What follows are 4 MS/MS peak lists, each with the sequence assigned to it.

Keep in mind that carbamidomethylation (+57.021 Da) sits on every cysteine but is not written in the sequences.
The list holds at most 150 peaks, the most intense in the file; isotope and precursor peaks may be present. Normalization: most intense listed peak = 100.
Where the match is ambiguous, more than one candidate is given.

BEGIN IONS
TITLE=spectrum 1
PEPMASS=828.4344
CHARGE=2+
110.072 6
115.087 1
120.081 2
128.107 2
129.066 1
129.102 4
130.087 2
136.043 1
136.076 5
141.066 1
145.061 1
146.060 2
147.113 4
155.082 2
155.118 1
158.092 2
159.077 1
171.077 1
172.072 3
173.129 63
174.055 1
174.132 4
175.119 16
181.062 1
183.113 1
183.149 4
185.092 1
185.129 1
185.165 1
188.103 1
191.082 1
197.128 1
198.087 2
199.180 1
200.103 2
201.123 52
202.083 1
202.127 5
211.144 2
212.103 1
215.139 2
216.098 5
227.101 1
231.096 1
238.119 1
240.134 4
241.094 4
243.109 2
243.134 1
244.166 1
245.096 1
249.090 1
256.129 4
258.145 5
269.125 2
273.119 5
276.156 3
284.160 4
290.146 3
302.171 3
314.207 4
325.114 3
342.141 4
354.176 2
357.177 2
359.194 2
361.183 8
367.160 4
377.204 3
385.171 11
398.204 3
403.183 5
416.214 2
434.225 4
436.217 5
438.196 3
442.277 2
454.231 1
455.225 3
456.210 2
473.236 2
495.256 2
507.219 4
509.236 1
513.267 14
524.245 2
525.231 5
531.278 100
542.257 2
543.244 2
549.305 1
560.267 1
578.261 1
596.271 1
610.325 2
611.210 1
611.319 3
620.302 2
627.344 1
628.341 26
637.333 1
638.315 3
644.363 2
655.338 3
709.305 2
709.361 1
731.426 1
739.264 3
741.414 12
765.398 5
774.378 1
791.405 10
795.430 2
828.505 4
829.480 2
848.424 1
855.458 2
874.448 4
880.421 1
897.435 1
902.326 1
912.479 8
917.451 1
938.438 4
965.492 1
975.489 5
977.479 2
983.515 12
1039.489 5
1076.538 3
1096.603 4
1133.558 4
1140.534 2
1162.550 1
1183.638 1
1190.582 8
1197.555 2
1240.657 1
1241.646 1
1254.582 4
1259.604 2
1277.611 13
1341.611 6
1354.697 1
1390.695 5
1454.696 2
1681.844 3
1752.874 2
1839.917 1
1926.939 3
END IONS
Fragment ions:
internal-AG 129.066
y1-H2O 129.102
y1-NH3 130.087
internal-GT-H2O 141.066
internal-GS 145.061
y1 147.113
internal-PG 155.082
internal-GT 159.077
internal-NG 172.072
a2 173.129
a2+i 174.132
b2-H2O 183.113
internal-PI-CO 183.149
internal-IA 185.129
internal-TN-CO 188.103
internal-LT-H2O 197.128
internal-TN-H2O 198.087
b2 201.123
b2+i 202.127
internal-PI 211.144
internal-NP 212.103
internal-LT 215.139
internal-TN 216.098
internal-TE 231.096
internal-PGT-H2O 238.119
internal-AGN 243.109
internal-PGT 256.129
y2-H2O 258.145
internal-GNP 269.125
internal-TNG 273.119
y2 276.156
b3-H2O 284.160
b3 302.171
y3-H2O 359.194
y3 377.204
internal-PGTE 385.171
b4-H2O 398.204
b4 416.214
y4 434.225
b5-H2O 455.225
b5-NH3 456.210
b5 473.236
y5-H2O 513.267
y5 531.278
b6-H2O 542.257
b6-NH3 543.244
b6 560.267
y6 644.363
b7-H2O 655.338
y7 741.414
y8 855.458
b10-H2O 897.435
y9 912.479
y10 983.515
y11 1096.603
y12 1183.638
y13 1240.657
y14 1354.697
Best candidate: SLTNGSIAGNPIPGTEK (confident, 99%)
Modifications: none | Observed mass: 1654.854 Da

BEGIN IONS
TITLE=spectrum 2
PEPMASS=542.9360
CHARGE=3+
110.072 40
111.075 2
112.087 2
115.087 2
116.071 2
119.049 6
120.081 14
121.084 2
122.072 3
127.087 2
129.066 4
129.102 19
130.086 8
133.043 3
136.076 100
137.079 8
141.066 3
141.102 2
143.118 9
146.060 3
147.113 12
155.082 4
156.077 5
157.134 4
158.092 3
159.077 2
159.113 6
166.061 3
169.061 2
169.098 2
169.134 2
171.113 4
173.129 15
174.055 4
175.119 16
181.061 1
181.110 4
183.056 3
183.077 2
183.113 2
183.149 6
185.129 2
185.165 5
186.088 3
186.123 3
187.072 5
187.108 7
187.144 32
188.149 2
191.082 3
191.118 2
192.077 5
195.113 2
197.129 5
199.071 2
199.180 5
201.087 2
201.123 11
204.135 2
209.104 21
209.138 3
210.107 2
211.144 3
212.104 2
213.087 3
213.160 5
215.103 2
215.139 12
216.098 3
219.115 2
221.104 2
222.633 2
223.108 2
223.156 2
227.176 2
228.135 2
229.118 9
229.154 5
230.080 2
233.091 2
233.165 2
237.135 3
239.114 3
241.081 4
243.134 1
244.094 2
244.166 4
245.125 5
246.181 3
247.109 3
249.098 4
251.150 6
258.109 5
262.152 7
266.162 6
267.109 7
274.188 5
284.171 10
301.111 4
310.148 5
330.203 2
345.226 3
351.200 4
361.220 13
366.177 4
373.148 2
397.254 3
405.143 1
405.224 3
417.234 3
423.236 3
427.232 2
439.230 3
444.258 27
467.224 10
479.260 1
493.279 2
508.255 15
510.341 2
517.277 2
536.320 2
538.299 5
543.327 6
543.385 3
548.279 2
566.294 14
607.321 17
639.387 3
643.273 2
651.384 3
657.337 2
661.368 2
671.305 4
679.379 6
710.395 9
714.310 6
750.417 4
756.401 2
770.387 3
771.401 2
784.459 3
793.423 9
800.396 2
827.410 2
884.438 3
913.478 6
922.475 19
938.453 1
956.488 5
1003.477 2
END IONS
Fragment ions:
immonium H 110.072
immonium H+i 111.075
immonium R-NH3 112.087
immonium Y 136.076
immonium Y+i 137.079
y1-NH3 158.092
a2 173.129
y1 175.119
b2-H2O 183.113
b2 201.123
y2-NH3 245.125
y2 262.152
y3 361.220
internal-EHV 366.177
a4 439.230
y4-CH4SO 444.258
b4 467.224
internal-LEHV 479.260
y4 508.255
a5 538.299
b5-H2O 548.279
b5 566.294
y5-CH4SO 607.321
a6 651.384
b6-H2O 661.368
b6 679.379
y12(2+) 770.387
b7 793.423
b8 956.488
Best candidate: SLEHVINYYM[+15.9949]VSR (confident, 99%)
Modifications: oxidation on M10 | Taxon: Spodoptera frugiperda | Observed mass: 1625.786 Da

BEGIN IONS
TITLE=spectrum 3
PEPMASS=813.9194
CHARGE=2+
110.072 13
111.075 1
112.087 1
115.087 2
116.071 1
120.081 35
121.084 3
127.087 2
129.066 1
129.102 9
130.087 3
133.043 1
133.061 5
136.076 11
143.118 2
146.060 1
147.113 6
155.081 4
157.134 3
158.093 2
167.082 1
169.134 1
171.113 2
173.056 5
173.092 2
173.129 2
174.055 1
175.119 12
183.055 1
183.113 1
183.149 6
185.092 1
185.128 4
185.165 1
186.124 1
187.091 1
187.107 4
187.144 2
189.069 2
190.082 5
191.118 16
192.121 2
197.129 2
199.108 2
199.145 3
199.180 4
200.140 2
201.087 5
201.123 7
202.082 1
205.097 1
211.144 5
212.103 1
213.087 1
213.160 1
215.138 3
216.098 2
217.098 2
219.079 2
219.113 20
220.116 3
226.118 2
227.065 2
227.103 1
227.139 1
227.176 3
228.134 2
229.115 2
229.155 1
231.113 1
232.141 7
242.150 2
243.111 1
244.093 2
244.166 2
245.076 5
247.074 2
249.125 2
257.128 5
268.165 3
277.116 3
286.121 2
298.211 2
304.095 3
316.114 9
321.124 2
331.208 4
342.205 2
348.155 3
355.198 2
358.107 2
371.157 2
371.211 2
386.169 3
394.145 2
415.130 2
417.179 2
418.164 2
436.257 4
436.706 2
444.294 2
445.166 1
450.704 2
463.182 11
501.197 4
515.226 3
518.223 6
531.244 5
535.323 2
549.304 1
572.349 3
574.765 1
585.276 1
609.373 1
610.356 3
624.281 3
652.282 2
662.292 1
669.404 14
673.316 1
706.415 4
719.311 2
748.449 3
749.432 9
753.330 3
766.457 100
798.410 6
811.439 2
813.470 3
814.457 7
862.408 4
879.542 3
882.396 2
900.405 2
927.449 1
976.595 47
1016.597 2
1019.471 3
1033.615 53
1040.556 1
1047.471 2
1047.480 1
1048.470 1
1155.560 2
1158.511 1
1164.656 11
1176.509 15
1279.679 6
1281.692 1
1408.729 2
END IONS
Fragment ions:
immonium R-NH3 112.087
immonium F 120.081
immonium F+i 121.084
internal-GP-CO 127.087
internal-GA 129.066
internal-GP 155.081
internal-AL-CO 157.134
y1-NH3 158.093
internal-AE-CO 173.092
y1 175.119
internal-PL-CO 183.149
internal-AL 185.128
internal-LV-CO 185.165
internal-MG 189.069
a2 191.118
a2+i 192.121
internal-AE 201.087
internal-PL 211.144
internal-LV 213.160
internal-DM-CO 219.079
b2 219.113
b2+i 220.116
internal-PGA 226.118
internal-ED-H2O 227.065
y2 232.141
internal-GAL 242.150
internal-ED 245.076
internal-DM 247.074
internal-GPL 268.165
internal-MGP 286.121
internal-DMG 304.095
internal-AED 316.114
y3 331.208
b3 348.155
internal-PPGAL 436.257
y4 444.294
b4 463.182
internal-PPGALV 535.323
y6 572.349
y7 669.404
y8-NH3 749.432
y8 766.457
y9 879.542
y10 976.595
y11-NH3 1016.597
y11 1033.615
y12 1164.656
y13 1279.679
y14 1408.729
Best candidate: FAEDMGPLPPGALVGR (confident, 99%)
Modifications: none | Observed mass: 1625.824 Da

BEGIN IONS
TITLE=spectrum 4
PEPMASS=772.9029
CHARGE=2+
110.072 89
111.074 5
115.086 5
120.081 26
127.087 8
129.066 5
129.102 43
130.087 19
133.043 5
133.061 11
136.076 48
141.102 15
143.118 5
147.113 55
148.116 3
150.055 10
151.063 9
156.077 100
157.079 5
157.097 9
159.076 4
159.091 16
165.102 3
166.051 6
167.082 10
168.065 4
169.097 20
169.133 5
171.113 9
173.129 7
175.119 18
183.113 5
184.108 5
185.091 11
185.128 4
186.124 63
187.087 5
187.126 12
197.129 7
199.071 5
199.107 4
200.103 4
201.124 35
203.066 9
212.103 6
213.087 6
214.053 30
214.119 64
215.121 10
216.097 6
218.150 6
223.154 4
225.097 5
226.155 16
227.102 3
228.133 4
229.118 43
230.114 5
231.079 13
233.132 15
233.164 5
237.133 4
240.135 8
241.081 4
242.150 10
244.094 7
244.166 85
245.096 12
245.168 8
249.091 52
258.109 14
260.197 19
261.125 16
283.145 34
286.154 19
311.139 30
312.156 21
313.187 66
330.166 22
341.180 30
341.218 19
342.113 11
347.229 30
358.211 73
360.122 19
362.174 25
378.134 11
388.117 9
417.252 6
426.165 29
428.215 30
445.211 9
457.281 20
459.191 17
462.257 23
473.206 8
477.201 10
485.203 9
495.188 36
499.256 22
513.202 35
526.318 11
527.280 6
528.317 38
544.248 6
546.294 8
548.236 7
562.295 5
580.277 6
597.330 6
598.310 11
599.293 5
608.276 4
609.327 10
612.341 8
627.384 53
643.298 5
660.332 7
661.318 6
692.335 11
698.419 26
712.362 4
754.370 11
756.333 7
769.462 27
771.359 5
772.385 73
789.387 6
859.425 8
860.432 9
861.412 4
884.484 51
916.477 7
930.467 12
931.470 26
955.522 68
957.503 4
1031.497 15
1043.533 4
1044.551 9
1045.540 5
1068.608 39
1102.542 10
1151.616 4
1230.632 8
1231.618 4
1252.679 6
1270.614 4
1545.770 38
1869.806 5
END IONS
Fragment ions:
y1-H2O 129.102
y1-NH3 130.087
y1 147.113
y1+i 148.116
a2 201.124
y2-H2O 226.155
b2 229.118
internal-AAV 242.150
y2 244.166
y2+i 245.168
internal-ADA 258.109
b3-H2O 312.156
internal-AAVA 313.187
b3 330.166
y3-NH3 341.180
internal-AVAV 341.218
y3 358.211
internal-ETM[+15.9949]-H2O 360.122
internal-TM[+15.9949]L 362.174
internal-ETM[+15.9949] 378.134
y4 457.281
b4-H2O 459.191
b4 477.201
y5 528.317
y6 627.384
b6 661.318
y7 698.419
y8 769.462
y9 884.484
y10 955.522
y11 1068.608
Best candidate: VETM[+15.9949]LADAAVAVNPK (confident, 99%)
Modifications: oxidation on M4 | Observed mass: 1543.791 Da

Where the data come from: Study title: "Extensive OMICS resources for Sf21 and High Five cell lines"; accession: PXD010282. Organisms in this study: Spodoptera frugiperda and Trichoplusia ni. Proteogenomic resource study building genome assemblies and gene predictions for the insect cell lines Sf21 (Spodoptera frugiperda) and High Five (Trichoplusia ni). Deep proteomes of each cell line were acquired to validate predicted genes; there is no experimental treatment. The peptides come from proteins digested with trypsin. Multiply charged fragments may be listed at their singly charged m/z, since the data were charge-deconvoluted.